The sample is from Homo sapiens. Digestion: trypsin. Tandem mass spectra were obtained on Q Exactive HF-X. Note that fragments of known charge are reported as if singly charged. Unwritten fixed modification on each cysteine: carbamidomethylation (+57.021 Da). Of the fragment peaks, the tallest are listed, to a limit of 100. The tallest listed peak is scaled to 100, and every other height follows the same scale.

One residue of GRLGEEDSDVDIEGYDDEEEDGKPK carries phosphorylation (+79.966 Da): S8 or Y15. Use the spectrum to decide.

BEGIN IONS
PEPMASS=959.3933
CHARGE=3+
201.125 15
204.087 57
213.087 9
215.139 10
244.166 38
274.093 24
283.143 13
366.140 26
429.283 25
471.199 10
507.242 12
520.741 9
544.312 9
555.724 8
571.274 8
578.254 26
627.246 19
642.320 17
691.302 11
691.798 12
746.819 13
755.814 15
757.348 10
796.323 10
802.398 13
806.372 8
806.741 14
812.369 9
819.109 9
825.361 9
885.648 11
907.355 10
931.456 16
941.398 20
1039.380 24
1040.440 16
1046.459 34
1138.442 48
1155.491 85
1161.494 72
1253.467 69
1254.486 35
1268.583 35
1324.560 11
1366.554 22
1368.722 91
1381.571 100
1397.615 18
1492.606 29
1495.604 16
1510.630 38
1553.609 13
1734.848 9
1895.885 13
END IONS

The peptide is GRLGEEDS(ph)DVDIEGYDDEEEDGKPK, with the modification on S8. Compatible with b10 at 1138.442, b11 at 1253.467 and y12 at 1381.571: S8. Not compatible: Y15.

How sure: confident, 99%
Peak labels: {"y2": 244.166, "y4": 429.283, "y5": 544.312, "y7": 802.398, "y9": 1046.459, "y10": 1161.494, "y11": 1324.560, "y12": 1381.571, "y12²⁺": 691.302, "y13": 1510.630, "y13²⁺": 755.814, "y14²⁺": 812.369, "b6": 642.320, "b7": 757.348, "b9": 1039.380, "b10": 1138.442, "b11": 1253.467, "b11²⁺": 627.246, "b12": 1366.554, "b13": 1495.604, "y13-H2O": 1492.606, "y13-H2O²⁺": 746.819, "b9-H3PO4": 941.398, "b9-H3PO4²⁺": 471.199, "b10-H3PO4²⁺": 520.741, "b11-H3PO4": 1155.491, "b11-H3PO4²⁺": 578.254, "b12-H3PO4": 1268.583, "b13-H3PO4": 1397.615, "b16-NH3²⁺": 907.355, "y12²⁺ iso1": 691.798}